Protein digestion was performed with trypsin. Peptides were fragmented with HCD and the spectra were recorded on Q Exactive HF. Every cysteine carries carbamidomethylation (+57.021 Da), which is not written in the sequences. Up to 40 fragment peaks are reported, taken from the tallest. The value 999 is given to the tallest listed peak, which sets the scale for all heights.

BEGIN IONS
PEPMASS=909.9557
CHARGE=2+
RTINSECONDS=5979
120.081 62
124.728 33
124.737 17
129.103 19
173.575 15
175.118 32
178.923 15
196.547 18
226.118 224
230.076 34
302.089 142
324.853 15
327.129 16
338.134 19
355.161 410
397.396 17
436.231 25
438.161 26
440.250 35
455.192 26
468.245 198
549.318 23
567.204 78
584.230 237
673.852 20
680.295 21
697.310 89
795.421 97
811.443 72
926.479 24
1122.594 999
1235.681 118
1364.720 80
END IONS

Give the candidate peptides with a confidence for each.
DNPQEIPVDYVLFNR
Assignment confidence: 99%

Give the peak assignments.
{"imm F": 120.081, "y1": 175.118, "int PQ": 226.118, "b2": 230.076, "b3": 327.129, "int PQE": 355.161, "y3": 436.231, "b4-NH3": 438.161, "b4": 455.192, "int PQEI": 468.245, "y4": 549.318, "b5-NH3": 567.204, "b5": 584.230, "y11-H2O^2": 673.852, "b6-NH3": 680.295, "b6": 697.310, "y13^2": 795.421, "y6": 811.443, "y7": 926.479, "y9": 1122.594, "y10": 1235.681, "y11": 1364.720}

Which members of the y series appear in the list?
y1, y3, y4, y6, y7, y9, y10, y11 and y13.

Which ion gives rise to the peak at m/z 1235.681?
m/z 1235.681 is labelled y10, which refers to the last 10 residues (IPVDYVLFNR), charge 1+.

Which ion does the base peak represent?
At m/z 1122.594 the ion is y9, which denotes the last 9 residues (PVDYVLFNR), charge 1+.